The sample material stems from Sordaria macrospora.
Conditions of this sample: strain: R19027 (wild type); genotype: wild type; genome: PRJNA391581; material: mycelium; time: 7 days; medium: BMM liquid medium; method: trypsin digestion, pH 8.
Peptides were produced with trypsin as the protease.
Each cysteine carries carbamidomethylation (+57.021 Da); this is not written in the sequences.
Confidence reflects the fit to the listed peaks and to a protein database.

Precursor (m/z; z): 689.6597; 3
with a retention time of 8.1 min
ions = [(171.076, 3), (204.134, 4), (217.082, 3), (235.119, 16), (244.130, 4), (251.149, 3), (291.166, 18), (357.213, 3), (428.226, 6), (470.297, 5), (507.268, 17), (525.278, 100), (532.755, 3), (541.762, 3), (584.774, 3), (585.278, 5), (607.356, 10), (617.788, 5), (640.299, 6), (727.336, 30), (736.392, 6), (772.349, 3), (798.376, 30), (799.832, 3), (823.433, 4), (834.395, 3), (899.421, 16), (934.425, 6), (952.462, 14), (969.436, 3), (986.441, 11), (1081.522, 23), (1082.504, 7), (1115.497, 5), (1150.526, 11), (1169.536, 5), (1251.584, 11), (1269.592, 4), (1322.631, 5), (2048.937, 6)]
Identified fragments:
- 204.134: y2
- 291.166: y3
- 428.226: y4
- 525.278: y5
- 640.299: y6
- 727.336: y7
- 798.376: y8
- 899.421: y9
- 986.441: y10
- 1115.497: y11
- 244.130: b2
- 357.213: b3
- 470.297: b4
- 607.356: b5
- 736.392: b6
- 823.433: b7
- 952.462: b8
- 1081.522: b9
- 584.774: b10++
- 1269.592: b11
- 507.268: y5-H2O
- 969.436: y10-NH3
- 532.755: b9-NH3++
- 1150.526: b10-H2O
- 1251.584: b11-H2O
- 1322.631: b12-H2O
- 217.082: internal ES
- 235.119: internal PH
- 251.149: internal LH
Interpretation: KDILHESEESTASDPHSGK, 0.99
Calculated mass: 2065.9552 Da
Mass error: +1.0 ppm
Intensity explained: 88%
Cleavages seen: 16 of 18
Protein's organism: Sordaria macrospora
Neutral mass: 2065.957 Da
Stretches of unproven order: K1-D2, G18-K19